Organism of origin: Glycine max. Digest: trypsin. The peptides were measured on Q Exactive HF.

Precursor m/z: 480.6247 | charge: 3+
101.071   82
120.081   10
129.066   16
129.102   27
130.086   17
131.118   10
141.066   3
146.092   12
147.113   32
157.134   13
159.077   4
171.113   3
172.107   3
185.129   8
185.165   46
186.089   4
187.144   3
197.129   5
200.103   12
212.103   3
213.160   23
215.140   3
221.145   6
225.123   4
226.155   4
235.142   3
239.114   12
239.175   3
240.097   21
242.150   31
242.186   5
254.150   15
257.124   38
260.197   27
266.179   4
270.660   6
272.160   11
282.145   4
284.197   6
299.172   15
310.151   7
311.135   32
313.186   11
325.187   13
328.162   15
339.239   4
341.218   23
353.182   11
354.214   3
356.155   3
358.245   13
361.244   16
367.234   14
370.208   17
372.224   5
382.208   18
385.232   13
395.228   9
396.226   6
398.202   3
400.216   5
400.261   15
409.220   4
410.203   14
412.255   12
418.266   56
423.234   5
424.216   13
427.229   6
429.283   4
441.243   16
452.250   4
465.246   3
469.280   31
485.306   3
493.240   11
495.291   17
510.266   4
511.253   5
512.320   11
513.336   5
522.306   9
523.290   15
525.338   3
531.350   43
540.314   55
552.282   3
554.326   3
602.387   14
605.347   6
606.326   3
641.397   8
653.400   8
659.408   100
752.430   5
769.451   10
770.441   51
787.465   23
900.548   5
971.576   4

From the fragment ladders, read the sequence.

Precursor (3+) at m/z 480.6247: neutral mass 1438.852 Da.

Beginning at water plus a proton (19.018), read the y ions from the C-terminus:
y1 147.113: +128.095 = K
y2 260.197: +113.084 = L/I
y3 361.244: +101.047 = T
y4 418.266: +57.022 = G
y5 531.350: +113.084 = L/I
y6 602.387: +71.037 = A
y7 659.408: +57.021 = G
y8 787.465: +128.057 = Q
y9 900.548: +113.083 = L/I
Final y -> MH+: 539.31 = residues left unassigned

We read the b series from the N-terminus, starting from a proton (1.007):
b2 213.160: +212.153 = a gap consistent with L/I + V
b3 341.218: +128.058 = Q
b4 469.280: +128.062 = Q
b5 540.314: +71.034 = A
b6 653.400: +113.086 = L/I

Together the steps give [212.153]QQALQGALGTLK, with each open stretch written as its mass. Mass does not tell L from I, so L stands for either.

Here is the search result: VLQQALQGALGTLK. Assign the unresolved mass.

The gap of 212.153 is VL, calculated 212.152.
Total: 1438.851 Da calculated, 1438.852 Da from the precursor.

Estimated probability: 99%
Annotation:
147.113	y_1
260.197	y_2
361.244	y_3
418.266	y_4
531.350	y_5
266.179	y_5^2
602.387	y_6
659.408	y_7
787.465	y_8
900.548	y_9
213.160	b_2
341.218	b_3
469.280	b_4
540.314	b_5
653.400	b_6
129.102	y_1-H2O
130.086	y_1-NH3
242.186	y_2-H2O
513.336	y_5-H2O
641.397	y_7-H2O
769.451	y_8-H2O
770.441	y_8-NH3
385.232	y_8-H2O^2
605.347	y_12-H2O^2
452.250	b_4-NH3
522.306	b_5-H2O
523.290	b_5-NH3
185.165	a_2
512.320	a_5
129.066	internal-GA
141.066	internal-GT-H2O
157.134	internal-AL-CO
159.077	internal-GT
171.113	internal-LG
172.107	internal-QA-CO
185.129	internal-AL
186.089	internal-QG
187.144	internal-TL-CO
197.129	internal-TL-H2O
200.103	internal-QA
215.140	internal-TL
242.150	internal-LQ
254.150	internal-LGT-H2O
257.124	internal-QQ
272.160	internal-LGT
299.172	internal-LQG
313.186	internal-QAL
328.162	internal-QQA
370.208	internal-LQQ
441.243	internal-LQQA
101.071	immonium Q